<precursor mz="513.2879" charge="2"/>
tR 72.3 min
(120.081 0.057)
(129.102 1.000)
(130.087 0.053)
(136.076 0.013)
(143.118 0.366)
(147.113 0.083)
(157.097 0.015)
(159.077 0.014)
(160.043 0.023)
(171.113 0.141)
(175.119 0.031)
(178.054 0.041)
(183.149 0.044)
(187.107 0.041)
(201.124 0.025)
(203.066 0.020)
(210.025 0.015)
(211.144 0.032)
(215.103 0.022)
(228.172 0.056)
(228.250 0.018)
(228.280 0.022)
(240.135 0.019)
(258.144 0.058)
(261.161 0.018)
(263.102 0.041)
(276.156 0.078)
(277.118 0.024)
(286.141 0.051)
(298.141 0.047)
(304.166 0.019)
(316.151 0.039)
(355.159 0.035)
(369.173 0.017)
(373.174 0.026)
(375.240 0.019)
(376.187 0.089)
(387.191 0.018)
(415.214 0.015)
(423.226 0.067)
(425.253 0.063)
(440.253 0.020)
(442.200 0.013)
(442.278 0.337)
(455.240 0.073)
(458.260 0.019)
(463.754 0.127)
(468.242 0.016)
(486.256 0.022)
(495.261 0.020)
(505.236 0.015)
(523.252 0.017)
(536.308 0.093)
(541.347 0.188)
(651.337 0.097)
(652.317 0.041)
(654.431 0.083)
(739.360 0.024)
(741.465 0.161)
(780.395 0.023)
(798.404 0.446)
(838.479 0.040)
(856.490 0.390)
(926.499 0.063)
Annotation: 147.113 [y1+ +K] | 276.156 [y2+ +E] | 423.226 [y3+ +F] | 536.308 [y4+ +L] | 651.337 [y5+ +D] | 798.404 [y6+ +F] | 926.499 [y7+ +K] | 463.754 [y7++] | 228.172 [b2+ +VK] | 375.240 [b3+ +F] | 129.102 [y1-H2O+] | 130.087 [y1-NH3+] | 258.144 [y2-H2O+] | 780.395 [y6-H2O+] | 455.240 [y7-NH3++] | 211.144 [b2-NH3+] | 376.187 [FDL internal] | 523.252 [FDLF internal] | 120.081 [immonium F]
Match: VKFDLFEK
Certainty: almost certain
Modified residues: none
Elemental formula: C50H76N10O13
Calculated mass: 1024.5593 Da
Observed mass: 1024.561 Da
Likely also present: AVDSLVPIGR [z=2] - 171.113 [b2+] | 175.119 [y1+] | 286.141 [b3+] | 373.174 [b4+] | 442.278 [y4+] | 486.256 [b5+] | 541.347 [y5+] | 654.431 [y6+] | 741.465 [y7+] | 856.490 [y8+]

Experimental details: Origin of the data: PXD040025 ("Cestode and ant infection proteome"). Source organism: Temnothorax nylanderi. Haemolymph in ammonium bicarbonate, reduced (DTT), alkylated (iodoacetamide), LysC/trypsin digested, C18 StageTip; nanoLC 50 cm C18, 90 min gradient, Orbitrap Exploris 480 Top20 DDA with HCD. Digestion enzyme: trypsin. MS/MS fragmentation: HCD.